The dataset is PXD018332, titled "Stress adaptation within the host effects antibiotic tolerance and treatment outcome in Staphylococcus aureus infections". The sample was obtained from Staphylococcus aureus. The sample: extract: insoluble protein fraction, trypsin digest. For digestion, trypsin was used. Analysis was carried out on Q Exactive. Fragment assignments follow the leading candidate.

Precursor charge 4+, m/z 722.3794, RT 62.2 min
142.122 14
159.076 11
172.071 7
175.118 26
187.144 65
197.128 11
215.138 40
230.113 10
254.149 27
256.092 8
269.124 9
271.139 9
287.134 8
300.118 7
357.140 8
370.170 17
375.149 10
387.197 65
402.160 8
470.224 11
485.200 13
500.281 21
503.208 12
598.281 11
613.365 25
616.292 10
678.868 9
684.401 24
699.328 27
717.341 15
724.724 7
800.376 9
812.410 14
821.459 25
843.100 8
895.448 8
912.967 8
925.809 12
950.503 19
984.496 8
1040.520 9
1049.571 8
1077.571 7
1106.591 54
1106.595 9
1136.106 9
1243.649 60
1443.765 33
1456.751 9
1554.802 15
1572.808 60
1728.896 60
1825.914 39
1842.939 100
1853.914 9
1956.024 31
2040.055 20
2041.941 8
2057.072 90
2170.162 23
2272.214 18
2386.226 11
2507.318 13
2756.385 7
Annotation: y1 +R at 175.118, y3 +PD at 387.197, y4 +I at 500.281, y5 +I at 613.365, y6 +A at 684.401, y7 +H at 821.459, y8 +E at 950.503, y9 +V at 1049.571, y10 +G at 1106.595, y11 +H at 1243.649, y12^2 +L at 678.868, y13 +S at 1443.765, y14 +E at 1572.808, y16 +GV at 1728.896, y17 +N at 1842.939, y18 +I at 1956.024, y19 +T at 2057.072, y20 +I at 2170.162, y21^2 +T at 1136.106, y22 +D at 2386.226, b2 +IT at 215.138, b7 at 616.292, b8 +T at 717.341, y3-17 at 370.170, y14-18 at 1554.802, y17-17 at 1825.914, y17-18^2 at 912.967, y19-17 at 2040.055, y27-17 at 2756.385, b2-18 at 197.128, b3-18 at 254.149, b7-18 at 598.281, b8-18 at 699.328, b9-18 at 812.410, a2 at 187.144, internal-TG at 159.076, internal-NG at 172.071, internal-TGA at 230.113, internal-NGV at 271.139, internal-TGAG at 287.134, internal-GTDT at 375.149
Proposed sequence: ITGAGTDTITINGVESLHGVEHAIIPDR, almost certain
Modified residues: none
Monoisotopic mass: 2885.4883 Da
Precursor mass error: +0.1 ppm
Cleavages seen: 21 of 27
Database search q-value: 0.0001
From protein: UDP-N-acetylglucosamine 1-carboxyvinyltransferase 1 (murA1, Q931H5)
Measured neutral mass: 2885.488 Da
Order not fixed by the main ion series: I1-T2, G3-T6, G13-V14, P26-D27